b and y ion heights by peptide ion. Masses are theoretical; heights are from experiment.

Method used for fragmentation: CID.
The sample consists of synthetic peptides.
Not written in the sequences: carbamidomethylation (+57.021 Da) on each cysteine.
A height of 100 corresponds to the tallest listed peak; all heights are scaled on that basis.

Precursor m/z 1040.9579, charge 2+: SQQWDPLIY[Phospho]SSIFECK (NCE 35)
307.143 2 y(2)
344.156 5 b(3)
436.186 5 y(3)
530.236 9 b(4)
557.220 2 y(8)++
583.254 28 y(4)
645.263 23 b(5)
670.304 1 y(10)++
696.339 5 y(5)
718.830 6 y(11)++
742.315 2 b(6)
776.344 2 y(12)++
783.371 8 y(6)
855.400 13 b(7)
869.383 3 y(13)++
870.403 25 y(7)
933.413 20 y(14)++
968.484 51 b(8)
997.442 11 y(15)++
1113.432 74 y(8)
1211.513 17 b(9)
1226.516 21 y(9)
1298.545 4 b(10)
1339.600 7 y(10)
1385.577 2 b(11)
1436.653 100 y(11)
1498.661 9 b(12)
1551.680 46 y(12)
1645.730 7 b(13)
1737.759 12 y(13)
1774.772 6 b(14)
1934.803 2 b(15)

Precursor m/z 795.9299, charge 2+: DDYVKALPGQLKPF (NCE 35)
263.139 53 y(2)
391.234 8 y(3)
394.124 37 b(3)
450.271 2 y(8)++
451.735 2 b(8)++
485.790 3 y(9)++
493.193 28 b(4)
504.318 8 y(4)
544.275 3 b(10)++
549.837 14 y(10)++
599.371 17 y(11)++
600.817 13 b(11)++
621.288 12 b(5)
632.377 6 y(5)
664.864 9 b(12)++
680.903 52 y(12)++
689.398 14 y(6)
692.325 41 b(6)
713.390 63 b(13)++
738.417 49 y(13)++
786.451 100 y(7)
805.409 59 b(7)
899.535 35 y(8)
902.462 8 b(8)
959.483 7 b(9)
970.572 51 y(9)
1087.542 27 b(10)
1098.667 40 y(10)
1197.735 7 y(11)
1200.626 60 b(11)
1328.721 98 b(12)

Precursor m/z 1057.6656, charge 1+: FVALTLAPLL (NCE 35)
342.239 3 y(3)
413.276 2 y(4)
431.265 2 b(4)
526.360 2 y(5)
532.313 3 b(5)
627.408 20 y(6)
645.397 14 b(6)
716.434 100 b(7)
811.529 2 y(8)
813.487 10 b(8)
926.571 39 b(9)

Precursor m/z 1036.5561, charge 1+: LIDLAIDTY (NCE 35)
342.202 6 b(3)
455.286 5 b(4)
511.240 2 y(4)
526.324 63 b(5)
582.277 5 y(5)
639.408 56 b(6)
695.361 5 y(6)
754.435 39 b(7)
810.388 8 y(7)
855.482 100 b(8)

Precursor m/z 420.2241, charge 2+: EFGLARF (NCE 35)
166.086 8 y(1)
277.118 4 b(2)
282.169 5 y(5)++
322.187 29 y(2)
393.224 100 y(3)
447.224 2 b(4)
506.309 3 y(4)
563.330 17 y(5)
674.362 1 b(6)

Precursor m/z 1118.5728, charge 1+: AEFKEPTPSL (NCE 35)
316.187 5 y(3)
348.155 3 b(3)
417.234 4 y(4)
476.250 20 b(4)
514.287 28 y(5)
605.293 100 b(5)
643.330 9 y(6)
702.346 6 b(6)
771.425 16 y(7)
803.393 53 b(7)
900.446 7 b(8)
918.493 58 y(8)
987.478 12 b(9)
1047.536 2 y(9)

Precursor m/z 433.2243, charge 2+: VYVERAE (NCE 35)
263.139 44 b(2)
302.158 3 y(5)++
362.207 8 b(3)
375.199 4 y(3)
383.690 3 y(6)++
491.250 2 b(4)
504.241 18 y(4)
603.310 100 y(5)
647.351 2 b(5)
718.388 3 b(6)
766.373 6 y(6)

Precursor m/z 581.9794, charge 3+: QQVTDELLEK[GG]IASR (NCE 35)
175.119 6 y(1)
223.640 3 y(4)++
257.124 3 b(2)
262.151 44 y(2)
333.188 53 y(3)
344.709 27 y(5)++
356.193 10 b(3)
409.230 19 y(6)++
446.272 46 y(4)
457.241 3 b(4)
465.772 50 y(7)++
522.314 14 y(8)++
572.267 5 b(5)
586.835 9 y(9)++
644.349 31 y(10)++
649.833 2 b(10)++
688.410 21 y(5)
694.873 100 y(11)++
701.310 4 b(6)
706.375 1 b(11)++
741.894 2 b(12)++
744.407 46 y(12)++
785.410 2 b(13)++
808.436 2 y(13)++
814.394 6 b(7)
817.453 25 y(6)
927.478 3 b(8)
930.537 6 y(7)
1056.521 5 b(9)

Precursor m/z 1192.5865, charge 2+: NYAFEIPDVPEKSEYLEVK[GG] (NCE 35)
349.151 3 b(3)
360.224 8 y(2)
489.267 3 y(3)
496.219 3 b(4)
602.351 5 y(4)
625.262 14 b(5)
717.877 1 y(11)++
738.346 20 b(6)
765.414 4 y(5)
823.917 3 y(13)++
835.398 1 b(7)
880.459 4 y(14)++
891.915 2 b(15)++
894.457 2 y(6)
944.981 1 y(15)++
948.457 2 b(16)++
950.425 1 b(8)
981.489 4 y(7)
1012.978 9 b(17)++
1018.515 6 y(16)++
1049.494 18 b(9)
1054.033 7 y(17)++
1062.512 6 b(18)++
1109.584 4 y(8)
1135.565 35 y(18)++
1238.626 1 y(9)
1275.589 1 b(11)
1335.679 47 y(10)
1434.747 15 y(11)
1490.716 1 b(13)
1549.774 2 y(12)
1619.759 6 b(14)
1646.827 100 y(13)
1759.911 8 y(14)
1782.822 5 b(15)
1888.954 3 y(15)
1895.906 10 b(16)

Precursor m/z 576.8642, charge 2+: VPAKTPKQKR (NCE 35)
175.119 3 y(1)
197.128 3 b(2)
268.166 2 b(3)
379.238 2 y(6)++
396.261 12 b(4)
431.272 2 y(3)
443.285 11 y(7)++
478.804 11 y(8)++
497.308 14 b(5)
527.330 100 y(9)++
559.367 24 y(4)
594.361 4 b(6)
656.420 43 y(5)
722.456 1 b(7)
757.468 36 y(6)
885.563 9 y(7)
956.600 11 y(8)
978.609 15 b(9)

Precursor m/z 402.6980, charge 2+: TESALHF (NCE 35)
166.086 2 y(1)
231.098 45 b(2)
303.145 3 y(2)
318.130 3 b(3)
320.158 3 b(6)++
389.167 1 b(4)
416.229 3 y(3)
487.266 5 y(4)
502.251 1 b(5)
574.298 100 y(5)
639.310 3 b(6)
703.341 2 y(6)

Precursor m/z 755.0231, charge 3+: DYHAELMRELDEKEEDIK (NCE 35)
244.100 6 b(4)++
260.197 8 y(2)
317.158 1 y(5)++
375.224 3 y(3)
416.156 4 b(3)
430.684 1 b(7)++
445.727 3 y(7)++
487.194 4 b(4)
503.240 3 y(8)++
504.266 1 y(4)
559.782 4 y(9)++
573.256 5 b(9)++
616.236 4 b(5)
624.304 2 y(10)++
629.798 3 b(10)++
633.309 6 y(5)
687.311 13 b(11)++
702.354 4 y(11)++
729.320 11 b(6)
761.404 1 y(6)
767.875 3 y(12)++
815.880 1 b(13)++
824.417 2 y(13)++
860.361 3 b(7)
880.401 4 b(14)++
888.938 6 y(14)++
890.447 6 y(7)
924.456 19 y(15)++
944.923 9 b(15)++
992.986 3 y(16)++
1002.436 100 b(16)++
1005.474 2 y(8)
1016.462 2 b(8)
1058.978 13 b(17)++
1145.504 3 b(9)
1258.589 2 b(10)
1373.615 4 b(11)